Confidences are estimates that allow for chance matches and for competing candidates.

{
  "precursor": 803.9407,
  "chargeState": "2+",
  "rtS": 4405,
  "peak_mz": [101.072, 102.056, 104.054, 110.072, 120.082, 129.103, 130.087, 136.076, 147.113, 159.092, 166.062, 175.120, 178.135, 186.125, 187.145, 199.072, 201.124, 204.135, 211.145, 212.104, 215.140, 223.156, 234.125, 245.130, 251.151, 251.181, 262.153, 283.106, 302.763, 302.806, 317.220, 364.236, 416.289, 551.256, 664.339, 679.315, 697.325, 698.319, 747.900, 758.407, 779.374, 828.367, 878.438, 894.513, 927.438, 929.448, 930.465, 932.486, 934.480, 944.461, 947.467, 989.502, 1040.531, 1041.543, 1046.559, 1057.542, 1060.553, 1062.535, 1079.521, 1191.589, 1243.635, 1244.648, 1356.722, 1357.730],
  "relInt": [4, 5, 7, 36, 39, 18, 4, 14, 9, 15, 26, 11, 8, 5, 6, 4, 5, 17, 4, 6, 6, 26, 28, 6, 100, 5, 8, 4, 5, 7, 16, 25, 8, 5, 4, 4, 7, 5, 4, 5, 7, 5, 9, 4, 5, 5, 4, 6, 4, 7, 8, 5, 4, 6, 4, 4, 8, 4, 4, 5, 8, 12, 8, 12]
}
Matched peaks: 147.113 y1, 204.135 y2, 317.220 y3, 416.289 y4, 894.513 y8, 1243.635 y11, 1356.722 y12, 251.151 b2, 364.236 b3, 947.467 b8, 1060.553 b9, 1191.589 b10, 129.103 y1-H2O, 130.087 y1-NH3, 186.125 y2-H2O, 929.448 b8-H2O, 223.156 a2, 201.124 internal-IS, 104.054 M immonium, 110.072 H immonium, 120.082 F immonium, 1244.648 y11 isotope, 1357.730 y12 isotope
ID: LHISDFSFLMVLGK
Posterior probability: 99%
Mods: none; Calculated monoisotopic mass: 1605.8589 Da; Matched intensity: 57%; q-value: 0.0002; Order taken from the database: L1-H2, S4-F6, S7-F8

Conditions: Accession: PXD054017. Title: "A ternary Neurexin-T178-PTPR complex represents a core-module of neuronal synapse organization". Species in the dataset: Mus musculus and Rattus norvegicus. Digestion was done with trypsin. These are HCD spectra.